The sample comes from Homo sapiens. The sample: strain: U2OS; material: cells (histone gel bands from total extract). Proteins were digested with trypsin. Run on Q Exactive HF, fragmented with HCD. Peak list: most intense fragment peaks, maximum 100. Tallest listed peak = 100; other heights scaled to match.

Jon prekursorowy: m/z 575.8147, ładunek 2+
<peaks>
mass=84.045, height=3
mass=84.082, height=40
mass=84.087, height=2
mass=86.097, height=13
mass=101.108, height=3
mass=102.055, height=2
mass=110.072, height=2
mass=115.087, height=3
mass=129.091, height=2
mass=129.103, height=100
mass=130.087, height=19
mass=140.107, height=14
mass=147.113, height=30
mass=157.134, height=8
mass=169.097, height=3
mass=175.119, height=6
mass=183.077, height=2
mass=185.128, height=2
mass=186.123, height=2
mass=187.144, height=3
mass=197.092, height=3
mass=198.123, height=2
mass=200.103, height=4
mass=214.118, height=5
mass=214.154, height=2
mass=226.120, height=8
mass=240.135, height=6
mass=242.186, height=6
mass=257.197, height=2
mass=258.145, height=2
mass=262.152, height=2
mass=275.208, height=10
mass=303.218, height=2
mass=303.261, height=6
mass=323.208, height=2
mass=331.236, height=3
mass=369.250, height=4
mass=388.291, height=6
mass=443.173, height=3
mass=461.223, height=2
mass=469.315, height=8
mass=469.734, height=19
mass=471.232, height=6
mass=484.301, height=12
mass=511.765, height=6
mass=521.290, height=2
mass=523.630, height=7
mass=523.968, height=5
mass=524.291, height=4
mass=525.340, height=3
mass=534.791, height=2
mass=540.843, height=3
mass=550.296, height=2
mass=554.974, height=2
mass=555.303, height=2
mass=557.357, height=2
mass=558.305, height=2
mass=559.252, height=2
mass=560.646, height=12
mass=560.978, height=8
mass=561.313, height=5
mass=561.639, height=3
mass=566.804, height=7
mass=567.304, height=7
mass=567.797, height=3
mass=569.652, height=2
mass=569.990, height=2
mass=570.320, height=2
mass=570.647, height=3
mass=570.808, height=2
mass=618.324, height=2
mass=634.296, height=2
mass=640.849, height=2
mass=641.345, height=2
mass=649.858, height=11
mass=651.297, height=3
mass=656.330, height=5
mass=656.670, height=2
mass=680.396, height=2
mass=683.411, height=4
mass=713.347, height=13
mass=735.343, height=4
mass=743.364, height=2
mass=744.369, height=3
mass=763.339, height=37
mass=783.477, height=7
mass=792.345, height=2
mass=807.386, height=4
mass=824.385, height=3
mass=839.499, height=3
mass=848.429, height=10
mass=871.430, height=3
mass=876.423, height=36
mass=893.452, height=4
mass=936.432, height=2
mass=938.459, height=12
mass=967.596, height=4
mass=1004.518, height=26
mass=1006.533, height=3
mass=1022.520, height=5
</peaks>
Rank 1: AQRDYELKK 99%
Modified residues: none
Elemental formula: C50H83N15O16
Calculated mass: 1149.6142 Da
Mass error: +0.5 ppm
Intensity explained: 52%
Cleavages seen: 6 of 8
From protein: Flotillin-1 (FLOT1, O75955)
Location: 212-220
Observed mass: 1149.615 Da
Order not shown by the fragments: A1-Q2, R3-D4
Annotation: [(84.045, "immonium E-H2O"), (84.082, "immonium K-NH3"), (86.097, "immonium L/I"), (101.108, "immonium K"), (102.055, "immonium E"), (129.103, "y1-H2O"), (130.087, "y1-NH3"), (147.113, "y1"), (183.077, "b2-NH3"), (200.103, "b2"), (257.197, "y2-H2O"), (275.208, "y2"), (388.291, "y3"), (471.232, "b4"), (567.304, "parent-NH3^2"), (634.296, "b5"), (680.396, "y5"), (735.343, "a6"), (763.339, "b6"), (848.429, "a7"), (876.423, "b7"), (1004.518, "b8")]